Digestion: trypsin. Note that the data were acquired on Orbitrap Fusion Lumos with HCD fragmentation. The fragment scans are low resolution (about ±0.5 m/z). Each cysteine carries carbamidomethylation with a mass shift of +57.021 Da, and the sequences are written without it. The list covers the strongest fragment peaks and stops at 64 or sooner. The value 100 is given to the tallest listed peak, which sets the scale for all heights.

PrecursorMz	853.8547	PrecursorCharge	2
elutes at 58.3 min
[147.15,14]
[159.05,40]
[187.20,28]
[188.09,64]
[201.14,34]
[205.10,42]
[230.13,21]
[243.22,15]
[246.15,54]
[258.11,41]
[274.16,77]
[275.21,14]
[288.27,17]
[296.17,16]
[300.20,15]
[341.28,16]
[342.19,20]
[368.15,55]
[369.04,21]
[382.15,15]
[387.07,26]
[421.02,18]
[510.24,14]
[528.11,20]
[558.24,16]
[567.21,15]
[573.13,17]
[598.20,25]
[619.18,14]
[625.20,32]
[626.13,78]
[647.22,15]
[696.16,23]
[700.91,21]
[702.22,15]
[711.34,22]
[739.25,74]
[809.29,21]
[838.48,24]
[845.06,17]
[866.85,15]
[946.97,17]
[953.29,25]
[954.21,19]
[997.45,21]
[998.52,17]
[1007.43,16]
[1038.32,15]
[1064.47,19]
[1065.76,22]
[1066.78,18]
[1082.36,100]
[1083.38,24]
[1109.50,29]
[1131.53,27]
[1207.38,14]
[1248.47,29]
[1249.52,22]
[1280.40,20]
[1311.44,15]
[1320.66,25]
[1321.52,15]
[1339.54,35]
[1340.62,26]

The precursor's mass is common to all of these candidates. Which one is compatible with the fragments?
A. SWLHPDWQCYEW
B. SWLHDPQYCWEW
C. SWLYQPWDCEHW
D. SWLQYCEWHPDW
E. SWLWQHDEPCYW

Result: E, SWLWQHDEPCYW.

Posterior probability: 99%
Marked peaks: immonium W 159.05 | y1-18 187.20 | y1 205.10 | a2 246.15 | b2 274.16 | y2 368.15 | b3 387.07 | y3-18 510.24 | y3 528.11 | b4 573.13 | y4 625.20 | b6 838.48 | precursor-18^2+ 845.06 | b7 953.29 | b7 M+1 954.21 | b8-18 1064.47 | b8 1082.36 | b8 M+1 1083.38 | y9 1320.66 | b10 1339.54 | b10 M+1 1340.62